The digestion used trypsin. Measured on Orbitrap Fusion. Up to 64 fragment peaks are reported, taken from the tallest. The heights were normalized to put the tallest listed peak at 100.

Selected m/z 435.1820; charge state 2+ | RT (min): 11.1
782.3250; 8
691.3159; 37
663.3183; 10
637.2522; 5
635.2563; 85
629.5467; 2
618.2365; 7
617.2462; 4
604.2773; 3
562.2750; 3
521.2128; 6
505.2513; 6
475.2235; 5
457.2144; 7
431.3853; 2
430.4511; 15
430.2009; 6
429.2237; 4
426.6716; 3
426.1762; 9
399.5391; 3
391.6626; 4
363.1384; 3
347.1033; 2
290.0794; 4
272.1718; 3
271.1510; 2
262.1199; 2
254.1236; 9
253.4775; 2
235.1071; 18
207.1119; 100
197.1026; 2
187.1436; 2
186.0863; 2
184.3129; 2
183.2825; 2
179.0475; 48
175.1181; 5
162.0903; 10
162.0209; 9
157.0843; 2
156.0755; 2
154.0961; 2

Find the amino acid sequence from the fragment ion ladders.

The precursor at m/z 435.1820, charge 2+, has a neutral mass of 868.349 Da.

y ladder (C-terminus first), start = water + proton (19.018):
y1 179.0475: +160.0297 = C(+57.02)
y? 521.2128: +342.1653 = tentatively R + W, order unknown
y? 635.2563: +114.0435 = N
y? 782.3250: +147.0687 = F
Intact peptide (MH+) less the final y ion: 87.03 = S

Take a proton (1.007) as the start and read the b series from the N-terminus:
b2 235.1071: +234.0998 = tentatively A + Y, or F + S, or H + P, order unknown
b4 505.2513: +270.1442 = tentatively N + R, order unknown
b5 562.2750: +57.0237 = G
b6 691.3159: +129.0409 = E
From the end of the b ladder to the whole peptide (MH+, less water): 160.03 = C(+57.02)

b 505.2513 plus y 521.2128 differs from the neutral mass plus two protons by 156.10 = R

The match is SFNRGEC(cam) (calculated mass 868.350 Da).

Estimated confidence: 99%
Fragment ions:
- y1, 179.0475
- a2, 207.1119
- b2, 235.1071
- internal FN, 262.1199
- internal NR, 271.1510
- y2-H2O, 290.0794
- y3-H2O, 347.1033
- y6²⁺, 391.6626
- prec-H2O²⁺, 426.1762
- prec-NH3²⁺, 426.6716
- internal NRGE, 457.2144
- b4, 505.2513
- y4, 521.2128
- b5, 562.2750
- y5-H2O, 617.2462
- y5, 635.2563
- a6, 663.3183
- b6, 691.3159
- y6, 782.3250